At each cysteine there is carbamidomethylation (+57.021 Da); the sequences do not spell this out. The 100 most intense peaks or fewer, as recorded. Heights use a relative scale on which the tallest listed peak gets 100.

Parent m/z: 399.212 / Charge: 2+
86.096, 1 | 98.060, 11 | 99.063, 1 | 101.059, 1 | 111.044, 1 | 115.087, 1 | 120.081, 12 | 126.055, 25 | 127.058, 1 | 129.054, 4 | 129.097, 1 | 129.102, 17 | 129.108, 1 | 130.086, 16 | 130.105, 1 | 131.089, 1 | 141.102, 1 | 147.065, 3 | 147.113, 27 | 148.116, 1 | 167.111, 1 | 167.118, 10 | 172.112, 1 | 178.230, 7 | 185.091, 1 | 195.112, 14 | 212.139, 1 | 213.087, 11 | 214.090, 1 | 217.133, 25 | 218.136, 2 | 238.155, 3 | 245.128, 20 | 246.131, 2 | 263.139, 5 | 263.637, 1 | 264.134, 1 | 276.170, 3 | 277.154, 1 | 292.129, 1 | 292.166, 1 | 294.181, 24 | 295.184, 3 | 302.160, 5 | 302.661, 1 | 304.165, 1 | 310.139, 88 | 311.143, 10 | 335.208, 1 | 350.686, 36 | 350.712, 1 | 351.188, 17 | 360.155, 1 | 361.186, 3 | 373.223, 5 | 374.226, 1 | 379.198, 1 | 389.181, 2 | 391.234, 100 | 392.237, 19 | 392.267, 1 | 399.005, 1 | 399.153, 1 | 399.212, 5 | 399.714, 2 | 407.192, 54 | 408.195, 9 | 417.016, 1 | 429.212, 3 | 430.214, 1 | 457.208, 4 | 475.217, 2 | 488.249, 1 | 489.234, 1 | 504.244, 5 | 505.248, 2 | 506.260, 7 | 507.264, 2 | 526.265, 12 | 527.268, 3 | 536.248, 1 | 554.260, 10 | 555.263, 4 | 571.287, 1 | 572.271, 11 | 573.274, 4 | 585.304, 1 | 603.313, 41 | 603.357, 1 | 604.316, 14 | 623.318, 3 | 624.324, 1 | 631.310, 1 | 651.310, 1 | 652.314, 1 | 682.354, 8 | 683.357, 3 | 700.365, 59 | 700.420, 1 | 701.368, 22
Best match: PPPDPFK
ID confidence: very high, 99%
Modifications: none
Matched intensity: 86%
Bonds covered: 6 of 6
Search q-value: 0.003
Precursor neutral mass: 796.409 Da
Peptide ends: one end was not made by the enzyme
Order not shown by the fragments: none
What each peak is: 120.08 is immonium F, 129.10 is y1-H2O, 130.09 is y1-NH3, 130.11 is y1-H2O iso1, 131.09 is y1-NH3 iso1, 147.11 is y1, 148.12 is y1 iso1, 167.12 is a2, 185.09 is PD-CO internal, 195.11 is b2, 213.09 is PD internal, 214.09 is PD internal iso1, 217.13 is PF-CO internal, 218.14 is PF-CO internal iso1, 245.13 is PF internal, 246.13 is PF internal iso1, 276.17 is y2-H2O, 277.15 is y2-NH3, 292.17 is b3, 294.18 is y2, 295.18 is y2 iso1, 302.16 is y5++, 302.66 is y5++ iso1, 310.14 is PPD internal, 311.14 is PPD internal iso1, 350.69 is y6++, 351.19 is y6++ iso1, 360.16 is DPF internal, 373.22 is y3-H2O, 374.23 is y3-H2O iso1, 379.20 is a4, 389.18 is b4-H2O, 391.23 is y3, 392.24 is y3 iso1, 399.21 is prec++, 399.71 is prec++ iso1, 407.19 is b4, 408.20 is b4 iso1, 457.21 is PDPF internal, 488.25 is y4-H2O, 489.23 is y4-NH3, 504.24 is b5, 505.25 is b5 iso1, 506.26 is y4, 507.26 is y4 iso1, 554.26 is PPDPF internal, 555.26 is PPDPF internal iso1, 585.30 is y5-H2O, 603.31 is y5, 604.32 is y5 iso1, 623.32 is a6, 624.32 is a6 iso1, 651.31 is b6, 652.31 is b6 iso1, 682.35 is y6-H2O, 683.36 is y6-H2O iso1, 700.37 is y6, 701.37 is y6 iso1

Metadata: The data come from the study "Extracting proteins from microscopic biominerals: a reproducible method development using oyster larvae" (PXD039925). The sample derives from Magallana hongkongensis. Sample details: material: larval shell; time: larva. For digestion, trypsin was used. Fragmentation was carried out by HCD, with Orbitrap Fusion Lumos as the instrument.